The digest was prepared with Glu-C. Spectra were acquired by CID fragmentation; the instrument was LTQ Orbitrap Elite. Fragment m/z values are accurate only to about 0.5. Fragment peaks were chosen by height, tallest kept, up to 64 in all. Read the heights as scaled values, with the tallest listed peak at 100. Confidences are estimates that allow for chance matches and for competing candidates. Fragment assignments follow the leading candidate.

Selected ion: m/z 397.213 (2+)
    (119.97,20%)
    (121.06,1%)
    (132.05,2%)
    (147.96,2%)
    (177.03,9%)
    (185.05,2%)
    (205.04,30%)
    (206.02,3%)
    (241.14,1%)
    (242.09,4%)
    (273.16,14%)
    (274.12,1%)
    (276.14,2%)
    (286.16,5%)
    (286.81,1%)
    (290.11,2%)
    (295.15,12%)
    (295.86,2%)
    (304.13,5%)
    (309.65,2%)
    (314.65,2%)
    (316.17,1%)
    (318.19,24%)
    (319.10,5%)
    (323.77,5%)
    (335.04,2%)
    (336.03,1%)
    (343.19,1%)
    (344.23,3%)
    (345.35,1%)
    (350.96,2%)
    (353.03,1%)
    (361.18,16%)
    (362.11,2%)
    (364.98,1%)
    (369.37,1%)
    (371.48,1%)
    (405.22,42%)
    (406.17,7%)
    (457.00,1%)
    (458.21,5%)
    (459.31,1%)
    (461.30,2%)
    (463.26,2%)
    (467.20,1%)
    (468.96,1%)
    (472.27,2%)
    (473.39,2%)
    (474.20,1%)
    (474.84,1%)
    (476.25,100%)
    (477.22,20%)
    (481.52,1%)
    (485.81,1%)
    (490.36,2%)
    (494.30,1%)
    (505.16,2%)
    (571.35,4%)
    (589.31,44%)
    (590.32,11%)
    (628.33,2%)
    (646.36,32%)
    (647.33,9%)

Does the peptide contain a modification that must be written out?
Negative.

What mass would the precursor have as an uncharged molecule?
792.411 Da, found by subtracting 1.00728 from the m/z and multiplying the difference by 2.

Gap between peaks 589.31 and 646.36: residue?
Gap: 57.05 | Match: glycine (G) | Residue mass: 57.02

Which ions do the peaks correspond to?
| m/z | ion |
|---|---|
| 476.25 | y4 |
| 589.31 | y5 |
| 405.22 | y3 |
| 646.36 | y6 |
| 205.04 | b2 |
| 318.19 | b3 |
| 477.22 | y4 isotope |
| 361.18 | a4 |
| 295.15 | y5^2+ |
| 590.32 | y5 isotope |
| 647.33 | y6 isotope |
| 177.03 | a2 |
| 406.17 | y3 isotope |
| 458.21 | y4-H2O |
| 304.13 | y2 |
| 571.35 | y5-H2O |
| 147.96 | y1 |
| 459.31 | y4-H2O isotope |

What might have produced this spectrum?
#1 FGLATRE [99%]

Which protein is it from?
Aspartic proteinase sxa1 (sxa1, P32834), residues 190 to 196.

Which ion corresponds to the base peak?
m/z: 476.25 | Ion: y4 | Description: the last 4 residues (ATRE), charge 1+